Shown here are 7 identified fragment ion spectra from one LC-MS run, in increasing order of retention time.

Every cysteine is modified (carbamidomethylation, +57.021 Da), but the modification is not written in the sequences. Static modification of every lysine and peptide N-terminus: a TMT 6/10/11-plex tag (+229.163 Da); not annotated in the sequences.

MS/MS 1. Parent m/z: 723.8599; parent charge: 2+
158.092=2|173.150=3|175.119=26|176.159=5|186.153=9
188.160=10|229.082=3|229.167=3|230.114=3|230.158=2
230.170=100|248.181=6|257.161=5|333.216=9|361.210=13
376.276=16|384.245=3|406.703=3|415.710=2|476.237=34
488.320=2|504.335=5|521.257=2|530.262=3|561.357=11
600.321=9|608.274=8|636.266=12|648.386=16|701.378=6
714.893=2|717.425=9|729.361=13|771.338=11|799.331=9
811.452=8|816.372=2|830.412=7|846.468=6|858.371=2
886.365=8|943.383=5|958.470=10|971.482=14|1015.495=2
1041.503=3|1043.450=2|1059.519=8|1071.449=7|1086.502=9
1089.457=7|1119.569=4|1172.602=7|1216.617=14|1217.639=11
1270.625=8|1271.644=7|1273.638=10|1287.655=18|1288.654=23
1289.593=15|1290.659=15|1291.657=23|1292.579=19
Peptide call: MDCYSGQK, 99%
Assignments: 230.170 (whole tag), 333.216 (a1), 361.210 (b1), 376.276 (y1), 476.237 (b2), 504.335 (y2), 561.357 (y3), 608.274 (a3), 636.266 (b3), 648.386 (y4), 771.338 (a4), 799.331 (b4), 811.452 (y5), 858.371 (a5), 886.365 (b5), 943.383 (b6), 971.482 (y6), 1043.450 (a7), 1071.449 (b7), 1086.502 (y7)

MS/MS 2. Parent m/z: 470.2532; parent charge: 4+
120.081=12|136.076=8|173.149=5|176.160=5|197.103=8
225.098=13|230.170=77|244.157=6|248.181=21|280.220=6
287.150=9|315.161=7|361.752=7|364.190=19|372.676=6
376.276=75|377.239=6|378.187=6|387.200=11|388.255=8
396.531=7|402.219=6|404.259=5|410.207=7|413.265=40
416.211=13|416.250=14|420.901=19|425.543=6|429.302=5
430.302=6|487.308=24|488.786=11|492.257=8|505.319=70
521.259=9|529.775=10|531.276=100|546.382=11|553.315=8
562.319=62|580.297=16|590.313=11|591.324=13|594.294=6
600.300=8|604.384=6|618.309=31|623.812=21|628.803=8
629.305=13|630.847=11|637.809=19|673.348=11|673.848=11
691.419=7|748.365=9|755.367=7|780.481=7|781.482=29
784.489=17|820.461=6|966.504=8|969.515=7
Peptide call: WDSHFRESVEK, 99%
Assignments: 120.081 (immonium F), 197.103 (internal SH-28), 225.098 (internal SH), 230.170 (whole tag), 244.157 (y2-18(2+)), 376.276 (y1), 378.187 (b4(2+)), 388.255 (a1), 396.531 (b7(3+)), 402.219 (y5-17(2+)), 416.250 (b1), 420.901 (y8(3+)), 425.543 (b8(3+)), 487.308 (y2-18), 488.786 (y6(2+)), 505.319 (y2), 521.259 (b6-17(2+)), 529.775 (b6(2+)), 531.276 (b2), 553.315 (y7-18(2+)), 562.319 (y7(2+)), 590.313 (a3), 594.294 (b7(2+)), 600.300 (b3-18), 604.384 (y3), 618.309 (b3), 628.803 (b8-18(2+)), 629.305 (b8-18(2+) M+1), 630.847 (y8(2+)), 637.809 (b8(2+)), 691.419 (y4), 755.367 (b4), 820.461 (y5)

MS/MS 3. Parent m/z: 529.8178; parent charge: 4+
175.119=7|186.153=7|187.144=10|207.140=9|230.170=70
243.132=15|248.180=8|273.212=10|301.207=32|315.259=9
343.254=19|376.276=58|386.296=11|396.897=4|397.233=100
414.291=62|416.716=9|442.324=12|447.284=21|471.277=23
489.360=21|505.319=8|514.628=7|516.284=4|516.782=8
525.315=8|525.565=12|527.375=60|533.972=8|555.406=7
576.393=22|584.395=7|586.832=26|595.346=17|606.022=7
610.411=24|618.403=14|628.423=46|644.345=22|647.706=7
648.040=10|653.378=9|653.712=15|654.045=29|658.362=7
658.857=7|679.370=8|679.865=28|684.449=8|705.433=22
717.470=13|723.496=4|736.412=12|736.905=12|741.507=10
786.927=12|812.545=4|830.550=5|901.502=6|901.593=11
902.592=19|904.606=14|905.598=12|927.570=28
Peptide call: ALLTLADGRRDESLK, 99%
Assignments: 230.170 (whole tag), 273.212 (a1), 301.207 (b1), 376.276 (y1), 386.296 (a2), 397.233 (y8(3+)), 414.291 (b2), 471.277 (b11(3+)), 489.360 (y2), 525.315 (p-18(4+)), 525.565 (p-17(4+)), 527.375 (b3), 576.393 (y3), 586.832 (y8-17(2+)), 595.346 (y8(2+)), 606.022 (y14(3+)), 610.411 (b4-18), 628.423 (b4), 644.345 (y9-17(2+)), 679.370 (y10-18(2+)), 679.865 (y10-17(2+)), 705.433 (y4), 723.496 (b5-18), 736.412 (y11-17(2+)), 741.507 (b5), 786.927 (y12-17(2+)), 812.545 (b6), 927.570 (b7)

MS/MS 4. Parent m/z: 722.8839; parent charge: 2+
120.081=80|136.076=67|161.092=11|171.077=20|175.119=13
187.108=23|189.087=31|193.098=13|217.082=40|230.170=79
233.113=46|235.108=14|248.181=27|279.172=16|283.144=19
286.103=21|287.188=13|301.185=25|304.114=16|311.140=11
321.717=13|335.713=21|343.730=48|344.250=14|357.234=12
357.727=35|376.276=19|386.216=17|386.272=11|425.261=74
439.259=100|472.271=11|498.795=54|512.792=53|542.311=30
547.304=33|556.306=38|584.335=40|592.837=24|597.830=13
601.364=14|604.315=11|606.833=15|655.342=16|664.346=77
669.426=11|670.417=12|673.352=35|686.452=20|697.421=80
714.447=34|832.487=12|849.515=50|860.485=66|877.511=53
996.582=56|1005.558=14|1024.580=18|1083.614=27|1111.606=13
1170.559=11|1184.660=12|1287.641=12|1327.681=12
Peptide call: RNTLYFSTDV, 99%
Assignments: 120.081 (immonium F), 136.076 (immonium Y), 161.092 (internal ST-28), 171.077 (internal ST-18), 189.087 (internal ST), 217.082 (internal TD), 230.170 (whole tag), 233.113 (y2), 235.108 (internal FS), 283.144 (internal YF-28), 286.103 (internal STD-18), 304.114 (internal STD), 311.140 (internal YF), 386.272 (b1), 439.259 (b5(2+)), 512.792 (b6(2+)), 547.304 (b7-18(2+)), 556.306 (b7(2+)), 584.335 (b3-17), 597.830 (b8-18(2+)), 601.364 (b3), 606.833 (b8(2+)), 655.342 (b9-18(2+)), 664.346 (b9(2+)), 686.452 (a4), 697.421 (b4-17), 714.447 (b4), 849.515 (a5), 860.485 (b5-17), 877.511 (b5), 996.582 (a6), 1024.580 (b6), 1083.614 (a7), 1111.606 (b7), 1327.681 (b9)

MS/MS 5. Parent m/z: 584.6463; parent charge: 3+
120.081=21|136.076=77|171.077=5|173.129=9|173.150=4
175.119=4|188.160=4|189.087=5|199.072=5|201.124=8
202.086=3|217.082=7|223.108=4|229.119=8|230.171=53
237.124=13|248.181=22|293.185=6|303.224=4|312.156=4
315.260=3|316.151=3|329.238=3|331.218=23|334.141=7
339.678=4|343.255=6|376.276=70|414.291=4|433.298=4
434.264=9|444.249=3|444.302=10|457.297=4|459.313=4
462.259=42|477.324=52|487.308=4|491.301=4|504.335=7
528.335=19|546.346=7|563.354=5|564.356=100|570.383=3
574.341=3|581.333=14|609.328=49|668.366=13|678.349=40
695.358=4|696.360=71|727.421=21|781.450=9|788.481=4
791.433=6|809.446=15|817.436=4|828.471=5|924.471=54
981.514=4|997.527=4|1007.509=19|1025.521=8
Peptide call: TMFSLDTYSTK, 99%
Assignments: 120.081 (immonium F), 136.076 (immonium Y), 171.077 (internal ST-18), 173.129 (internal SL-28), 189.087 (internal ST), 199.072 (internal DT-18), 201.124 (internal SL), 217.082 (internal DT), 229.119 (internal LD), 230.171 (whole tag), 303.224 (a1), 316.151 (internal SLD), 331.218 (b1), 376.276 (y1), 434.264 (a2), 444.249 (b2-18), 459.313 (y2-18), 462.259 (b2), 477.324 (y2), 546.346 (y3-18), 564.356 (y3), 581.333 (a3), 609.328 (b3), 668.366 (a4), 678.349 (b4-18), 696.360 (b4), 727.421 (y4), 781.450 (a5), 791.433 (b5-18), 809.446 (b5), 828.471 (y5), 924.471 (b6), 997.527 (a7), 1007.509 (b7-18), 1025.521 (b7)

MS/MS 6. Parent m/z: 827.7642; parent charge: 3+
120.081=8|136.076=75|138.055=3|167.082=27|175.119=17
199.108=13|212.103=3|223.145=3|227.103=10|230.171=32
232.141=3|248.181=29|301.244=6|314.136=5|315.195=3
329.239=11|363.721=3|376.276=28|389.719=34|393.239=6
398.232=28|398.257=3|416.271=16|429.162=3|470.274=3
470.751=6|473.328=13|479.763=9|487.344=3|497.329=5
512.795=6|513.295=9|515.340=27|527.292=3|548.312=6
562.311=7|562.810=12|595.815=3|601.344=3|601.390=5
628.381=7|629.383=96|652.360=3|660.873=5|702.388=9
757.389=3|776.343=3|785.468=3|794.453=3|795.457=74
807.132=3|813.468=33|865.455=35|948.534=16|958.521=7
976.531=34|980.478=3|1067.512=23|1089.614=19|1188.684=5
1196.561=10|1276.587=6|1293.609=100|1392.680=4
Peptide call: VSVNPSYLVPESDYTNNVVR, 99%
Assignments: 136.076 (immonium Y), 175.119 (y1), 199.108 (internal PE-28), 212.103 (internal NP), 227.103 (internal PE), 230.171 (whole tag), 301.244 (a1), 314.136 (internal PES), 329.239 (b1), 398.257 (b2-18), 416.271 (b2), 429.162 (internal PESD), 470.274 (y4-17), 487.344 (a3), 497.329 (b3-18), 515.340 (b3), 601.344 (y5), 601.390 (a4), 629.383 (b4), 702.388 (y6), 785.468 (a6), 795.457 (b6-18), 813.468 (b6), 865.455 (y7), 948.534 (a7), 958.521 (b7-18), 976.531 (b7), 980.478 (y8), 1067.512 (y9), 1089.614 (b8), 1188.684 (b9), 1196.561 (y10), 1276.587 (y11-17), 1293.609 (y11), 1392.680 (y12)

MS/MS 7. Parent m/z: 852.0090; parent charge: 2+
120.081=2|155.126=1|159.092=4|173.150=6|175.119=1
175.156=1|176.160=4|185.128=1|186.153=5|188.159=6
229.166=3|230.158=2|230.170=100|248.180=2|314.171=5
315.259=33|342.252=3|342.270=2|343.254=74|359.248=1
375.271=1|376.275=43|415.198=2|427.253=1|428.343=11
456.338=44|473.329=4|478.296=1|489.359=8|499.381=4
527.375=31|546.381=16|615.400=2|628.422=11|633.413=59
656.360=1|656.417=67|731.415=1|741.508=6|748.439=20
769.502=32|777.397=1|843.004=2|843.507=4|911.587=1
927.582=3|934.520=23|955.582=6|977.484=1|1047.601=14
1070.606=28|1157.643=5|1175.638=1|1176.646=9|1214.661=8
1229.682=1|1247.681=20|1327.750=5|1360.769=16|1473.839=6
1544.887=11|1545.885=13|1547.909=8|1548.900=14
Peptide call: LIAELWDSGIK, 99%
Assignments: 159.092 (immonium W), 185.128 (internal IA), 230.170 (whole tag), 314.171 (internal IAE), 315.259 (a1), 343.254 (b1), 359.248 (y1-17), 376.275 (y1), 415.198 (internal LWD), 427.253 (internal IAEL), 428.343 (a2), 456.338 (b2), 489.359 (y2), 499.381 (a3), 527.375 (b3), 546.381 (y3), 615.400 (y4-18), 628.422 (a4), 633.413 (y4), 656.417 (b4), 731.415 (y5-17), 741.508 (a5), 748.439 (y5), 769.502 (b5), 843.004 (p-18(2+)), 927.582 (a6), 934.520 (y6), 955.582 (b6), 1047.601 (y7), 1070.606 (b7), 1157.643 (b8), 1176.646 (y8), 1214.661 (b9), 1229.682 (y9-18), 1247.681 (y9), 1327.750 (b10), 1360.769 (y10)

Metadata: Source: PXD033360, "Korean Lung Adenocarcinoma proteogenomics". Taxon: Homo sapiens. Sample conditions: material: lung tissue; clinical group: never-smoker lung adenocarcinoma without EGFR or ALK alteration; extract: tryptic peptides, high-pH reversed-phase fraction, global proteome; fraction: 18. Peptides were produced with trypsin as the protease. Mass spectrometer: Q Exactive. Fragmentation method: HCD.